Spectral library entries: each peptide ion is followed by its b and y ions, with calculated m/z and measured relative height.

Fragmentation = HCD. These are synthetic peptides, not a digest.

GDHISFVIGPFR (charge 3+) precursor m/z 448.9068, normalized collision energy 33
175.119 | 15 (y1)
210.124 | 11 (y3(2+))
238.634 | 4 (y4(2+))
295.176 | 3 (y5(2+))
310.115 | 18 (b3)
322.187 | 9 (y2)
419.240 | 29 (y3)
423.199 | 12 (b4)
476.262 | 100 (y4)
510.231 | 11 (b5)
589.346 | 58 (y5)
657.299 | 19 (b6)
756.367 | 23 (b7)

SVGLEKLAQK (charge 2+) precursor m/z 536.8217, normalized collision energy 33
147.113 | 34 (y1)
187.108 | 50 (b2)
244.129 | 32 (b3)
275.171 | 6 (y2)
346.208 | 13 (y3)
357.213 | 5 (b4)
358.719 | 3 (y6(2+))
415.261 | 6 (y7(2+))
443.771 | 95 (y8(2+))
459.293 | 12 (y4)
463.769 | 2 (b9(2+))
486.256 | 4 (b5)
493.306 | 18 (y9(2+))
587.388 | 18 (y5)
614.351 | 3 (b6)
716.430 | 32 (y6)
727.435 | 7 (b7)
798.472 | 6 (b8)
829.514 | 10 (y7)
886.536 | 100 (y8)
926.531 | 5 (b9)

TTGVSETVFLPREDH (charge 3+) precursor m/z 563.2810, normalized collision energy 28
156.077 | 100 (y1)
203.103 | 32 (b2)
260.124 | 10 (b3)
327.154 | 5 (y5(2+))
359.193 | 7 (b4)
457.230 | 7 (y7(2+))
506.764 | 7 (y8(2+))
621.809 | 9 (y10(2+))
653.300 | 45 (y5)
665.325 | 46 (y11(2+))
714.859 | 5 (y12(2+))
743.370 | 40 (y13(2+))
766.384 | 35 (y6)
793.894 | 5 (y14(2+))
913.453 | 32 (y7)
1012.521 | 8 (y8)
1113.569 | 5 (y9)